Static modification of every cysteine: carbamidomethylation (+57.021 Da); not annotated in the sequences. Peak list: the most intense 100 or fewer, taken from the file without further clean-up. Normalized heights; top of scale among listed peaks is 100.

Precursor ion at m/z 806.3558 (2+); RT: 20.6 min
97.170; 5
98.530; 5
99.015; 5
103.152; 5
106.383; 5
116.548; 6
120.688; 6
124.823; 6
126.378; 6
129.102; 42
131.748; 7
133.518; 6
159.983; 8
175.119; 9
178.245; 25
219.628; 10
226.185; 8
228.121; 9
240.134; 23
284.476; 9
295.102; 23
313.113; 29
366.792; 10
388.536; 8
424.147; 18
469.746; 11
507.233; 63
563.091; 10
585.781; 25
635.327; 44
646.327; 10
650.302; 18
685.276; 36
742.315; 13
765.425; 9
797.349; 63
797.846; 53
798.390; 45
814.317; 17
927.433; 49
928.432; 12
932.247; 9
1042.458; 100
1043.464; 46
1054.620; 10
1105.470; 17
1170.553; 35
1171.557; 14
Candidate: GN[Ammonia-loss]GTEKDEYKGSMGR (70%)
Neutral mass: 1610.697 Da
Assigned peaks: y1 at 175.119, b4-H2O at 295.102, b4 at 313.113, b5-H2O at 424.147, y5 at 507.233, y10++ at 585.781, y6 at 635.327, y11++ at 650.302, b7 at 685.276, p-H2O++ at 797.349, p-H2O++ isotope at 797.846, y7 at 798.390, b8 at 814.317, y8 at 927.433, y8 isotope at 928.432, y9 at 1042.458, y9 isotope at 1043.464, b10 at 1105.470, y10 at 1170.553, y10 isotope at 1171.557

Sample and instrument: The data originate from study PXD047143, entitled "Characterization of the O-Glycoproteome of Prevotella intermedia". Source species: Prevotella intermedia ATCC 25611 = DSM 20706. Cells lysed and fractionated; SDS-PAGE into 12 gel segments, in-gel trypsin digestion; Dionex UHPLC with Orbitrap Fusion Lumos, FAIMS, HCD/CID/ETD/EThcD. Digestion of the proteins employed trypsin. Mass spectrometer: Orbitrap Fusion Lumos.